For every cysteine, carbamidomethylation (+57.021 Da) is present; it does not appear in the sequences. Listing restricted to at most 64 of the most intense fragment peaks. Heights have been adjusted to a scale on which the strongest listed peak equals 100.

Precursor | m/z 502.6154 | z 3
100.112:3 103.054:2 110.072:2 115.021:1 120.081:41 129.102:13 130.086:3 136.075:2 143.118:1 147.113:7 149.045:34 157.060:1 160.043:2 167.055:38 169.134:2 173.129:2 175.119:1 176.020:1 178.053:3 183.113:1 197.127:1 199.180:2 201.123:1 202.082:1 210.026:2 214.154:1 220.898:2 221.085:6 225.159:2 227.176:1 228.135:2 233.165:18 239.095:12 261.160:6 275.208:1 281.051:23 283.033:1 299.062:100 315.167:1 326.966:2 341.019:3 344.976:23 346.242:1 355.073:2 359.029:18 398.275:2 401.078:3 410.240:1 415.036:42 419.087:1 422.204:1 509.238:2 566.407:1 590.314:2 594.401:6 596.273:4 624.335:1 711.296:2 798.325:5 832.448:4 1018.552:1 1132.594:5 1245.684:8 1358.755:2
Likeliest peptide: FLLNSVNKDEAKK
Posterior probability: 99%
Modified residues: none; Elemental formula: C67H112N18O21; Theoretical neutral mass: 1504.8249 Da; Precursor error: -0.4 ppm; Intensity explained: 23%; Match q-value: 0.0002
Peaks accounted for:
100.112 3 ?
103.054 2 ?
110.072 2 ?
115.021 1 ?
120.081 41 imm F
129.102 13 y1-H2O
130.086 3 y1-NH3
136.075 2 ?
143.118 1 ?
147.113 7 y1
149.045 34 ?
157.060 1 ?
160.043 2 ?
167.055 38 ?
169.134 2 ?
173.129 2 ?
175.119 1 ?
176.020 1 ?
178.053 3 ?
183.113 1 ?
197.127 1 ?
199.180 2 ?
201.123 1 ?
202.082 1 ?
210.026 2 ?
214.154 1 ?
220.898 2 ?
221.085 6 ?
225.159 2 ?
227.176 1 ?
228.135 2 ?
233.165 18 a2
239.095 12 ?
261.160 6 b2
275.208 1 y2
281.051 23 ?
283.033 1 ?
299.062 100 ?
315.167 1 int LNS
326.966 2 ?
341.019 3 ?
344.976 23 ?
346.242 1 y3
355.073 2 ?
359.029 18 ?
398.275 2 ?
401.078 3 ?
410.240 1 ?
415.036 42 ?
419.087 1 ?
422.204 1 ?
509.238 2 ?
566.407 1 ?
590.314 2 y5
594.401 6 ?
596.273 4 ?
624.335 1 ?
711.296 2 ?
798.325 5 ?
832.448 4 y7
1018.552 1 y9
1132.594 5 y10
1245.684 8 y11
1358.755 2 y12

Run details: The protease here was trypsin. Acquisition was done on Orbitrap Fusion. The software merged each recognised isotope cluster into one peak at charge 1.